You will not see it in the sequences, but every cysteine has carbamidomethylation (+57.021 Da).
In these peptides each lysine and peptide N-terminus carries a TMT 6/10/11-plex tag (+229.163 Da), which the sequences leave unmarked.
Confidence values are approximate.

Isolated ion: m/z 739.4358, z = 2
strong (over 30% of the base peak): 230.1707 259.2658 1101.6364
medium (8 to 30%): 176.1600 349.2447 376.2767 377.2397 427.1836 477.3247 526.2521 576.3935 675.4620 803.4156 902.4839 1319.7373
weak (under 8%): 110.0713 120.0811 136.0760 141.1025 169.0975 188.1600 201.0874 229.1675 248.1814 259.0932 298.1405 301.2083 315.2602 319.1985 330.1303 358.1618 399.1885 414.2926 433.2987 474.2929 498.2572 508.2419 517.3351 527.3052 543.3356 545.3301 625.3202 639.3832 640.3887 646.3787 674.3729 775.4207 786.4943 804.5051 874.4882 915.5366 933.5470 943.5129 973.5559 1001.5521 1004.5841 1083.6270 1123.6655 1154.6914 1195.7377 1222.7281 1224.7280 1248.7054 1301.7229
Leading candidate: FPAEEVVTK - 99%
Modifications: only the fixed ones | Elemental formula: C63[13C]8H114N12[15N]2O19 | Theoretical neutral mass: 1476.8594 Da | Mass error: -1.6 ppm | Explained intensity: 66% | Species: Bacillus subtilis | Precursor neutral mass: 1476.857 Da | Order not shown by the fragments: none
What each peak is:
mz,ion
230.1707,whole tag
1101.6364,y8
377.2397,b1
349.2447,a1
477.3247,y2
803.4156,b5
576.3935,y3
427.1836,int PAEE
376.2767,y1
902.4839,b6
526.2521,int PAEEV
675.4620,y4
298.1405,int PAE
674.3729,b4
804.5051,y5
1001.5521,b7
1004.5841,y7
775.4207,a5
933.5470,y6
169.0975,int PA
545.3301,b3
874.4882,a6
646.3787,a4
625.3202,int PAEEVV
474.2929,b2
141.1025,int PA-CO
517.3351,a3
259.0932,int EE
330.1303,int AEE
358.1618,int EEV
1083.6270,y8-H2O
786.4943,y5-H2O
120.0811,imm. F
201.0874,int AE
915.5366,y6-H2O
973.5559,a7

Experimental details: Species: Bacillus subtilis PY79. Sample conditions: strain: PY79; material: mature spores; extract: high pH reversed-phase peptide fraction; fraction: 4. The digesting enzyme was trypsin. The instrument in this experiment was Orbitrap Fusion.